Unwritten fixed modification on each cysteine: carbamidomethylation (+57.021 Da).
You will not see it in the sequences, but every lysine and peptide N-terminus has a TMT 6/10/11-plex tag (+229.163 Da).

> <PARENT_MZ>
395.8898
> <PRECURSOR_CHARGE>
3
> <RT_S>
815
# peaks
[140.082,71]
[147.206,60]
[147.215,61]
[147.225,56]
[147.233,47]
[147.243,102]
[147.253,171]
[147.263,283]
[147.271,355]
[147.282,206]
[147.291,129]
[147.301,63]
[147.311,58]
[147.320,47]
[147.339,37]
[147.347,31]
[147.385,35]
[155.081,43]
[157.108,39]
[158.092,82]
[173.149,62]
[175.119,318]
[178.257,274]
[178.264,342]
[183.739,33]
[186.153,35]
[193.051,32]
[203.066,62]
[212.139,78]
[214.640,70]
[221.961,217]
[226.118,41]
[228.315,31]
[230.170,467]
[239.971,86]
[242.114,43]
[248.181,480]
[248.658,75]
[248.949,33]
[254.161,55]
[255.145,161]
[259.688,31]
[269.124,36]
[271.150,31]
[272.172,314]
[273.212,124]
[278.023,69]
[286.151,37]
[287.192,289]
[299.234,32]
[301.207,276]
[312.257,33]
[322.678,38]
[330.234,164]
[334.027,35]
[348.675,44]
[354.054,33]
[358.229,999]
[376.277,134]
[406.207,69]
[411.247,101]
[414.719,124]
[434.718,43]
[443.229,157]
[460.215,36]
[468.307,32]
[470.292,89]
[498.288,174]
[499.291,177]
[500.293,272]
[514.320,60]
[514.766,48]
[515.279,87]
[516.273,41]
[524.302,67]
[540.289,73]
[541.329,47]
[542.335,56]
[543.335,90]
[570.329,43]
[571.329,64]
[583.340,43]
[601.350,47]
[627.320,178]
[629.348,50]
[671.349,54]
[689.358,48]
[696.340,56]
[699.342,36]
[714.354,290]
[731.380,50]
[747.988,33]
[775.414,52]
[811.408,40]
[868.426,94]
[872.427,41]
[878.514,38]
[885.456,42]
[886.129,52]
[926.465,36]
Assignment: AGPSSERPR
How sure: near certain
Modified residues: only the fixed ones
Elemental formula: C46[13C]4H85N16[15N]O16
Calculated monoisotopic mass: 1184.6465 Da
Error: +0.9 ppm
Explained intensity: 42%
Backbone bonds with an ion: 8 of 8
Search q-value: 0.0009
Protein match: Phosphodiesterase (Pde5a, A0A9J7F644)
Species: Cricetulus griseus
Order taken from the database: none
Labelled peaks: 175.119 [y1] | 272.172 [y2] | 214.640 [y3^2] | 322.678 [y5^2] | 731.380 [y6] | 414.719 [y7^2] | 885.456 [y8] | 443.229 [y8^2] | 301.207 [b1] | 358.229 [b2] | 629.348 [b5] | 157.108 [y1-H2O] | 158.092 [y1-NH3] | 254.161 [y2-H2O] | 255.145 [y2-NH3] | 411.247 [y3-NH3] | 540.289 [y4-NH3] | 627.320 [y5-NH3] | 714.354 [y6-NH3] | 811.408 [y7-NH3] | 406.207 [y7-NH3^2] | 868.426 [y8-NH3] | 434.718 [y8-NH3^2] | 524.302 [b4-H2O] | 273.212 [a1] | 330.234 [a2] | 601.350 [a5] | 242.114 [internal-GPS] | 460.215 [internal-SSER] | 230.170 [intact tag]

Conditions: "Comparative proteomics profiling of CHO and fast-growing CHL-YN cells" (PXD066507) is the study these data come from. Organism of origin: Cricetulus griseus. The sample: tmt channels: CHO-K1-IgG cells, CHL-YN-IgG cells, lung tissue (triplicates); fraction: 23. Digestion enzyme: trypsin. The instrument in this experiment was Orbitrap Fusion Lumos; ions were fragmented by HCD.